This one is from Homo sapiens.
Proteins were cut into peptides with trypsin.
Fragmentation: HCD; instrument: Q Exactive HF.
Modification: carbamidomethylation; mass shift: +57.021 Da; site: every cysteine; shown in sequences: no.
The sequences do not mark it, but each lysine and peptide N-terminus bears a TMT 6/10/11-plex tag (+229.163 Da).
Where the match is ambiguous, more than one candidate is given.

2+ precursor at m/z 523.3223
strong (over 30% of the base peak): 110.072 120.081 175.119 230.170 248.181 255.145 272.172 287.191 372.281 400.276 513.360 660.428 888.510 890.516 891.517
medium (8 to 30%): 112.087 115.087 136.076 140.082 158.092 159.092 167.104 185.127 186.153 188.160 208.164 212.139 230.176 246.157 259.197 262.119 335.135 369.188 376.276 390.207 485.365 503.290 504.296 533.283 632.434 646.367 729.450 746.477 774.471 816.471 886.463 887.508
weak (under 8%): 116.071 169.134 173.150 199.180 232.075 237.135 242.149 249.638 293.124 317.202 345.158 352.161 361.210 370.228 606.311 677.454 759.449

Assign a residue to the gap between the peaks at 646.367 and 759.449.
The match is leucine or isoleucine (L/I): gap 113.082, residue mass 113.084.

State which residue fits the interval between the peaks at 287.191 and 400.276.
Here the gap is 113.085, a match for leucine or isoleucine (L/I) with its residue mass of 113.084.

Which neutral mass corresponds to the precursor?
From (m/z − 1.00728) × 2 we get 1044.630 Da.

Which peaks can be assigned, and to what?
112.087 [imm R-17] | 120.081 [imm F] | 158.092 [y1-17] | 175.119 [y1] | 230.170 [tag ion] | 255.145 [y2-17] | 259.197 [a1] | 262.119 [internal FN] | 272.172 [y2] | 287.191 [b1] | 369.188 [y3-17] | 372.281 [a2] | 400.276 [b2] | 485.365 [a3] | 513.360 [b3] | 533.283 [y4] | 632.434 [a4] | 646.367 [y5] | 660.428 [b4] | 746.477 [a5] | 759.449 [y6] | 774.471 [b5]

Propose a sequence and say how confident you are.
GLIFNPR
Confidence: 99%

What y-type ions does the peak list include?
y1, y2, y4, y5 and y6.

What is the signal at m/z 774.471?
m/z 774.471 is assigned as b5, that is, the first 5 residues (GLIFN), charge 1+.

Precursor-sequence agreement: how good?
The mass error is +1.7 ppm, as the calculated m/z is 523.3214.

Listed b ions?
b1, b2, b3, b4 and b5.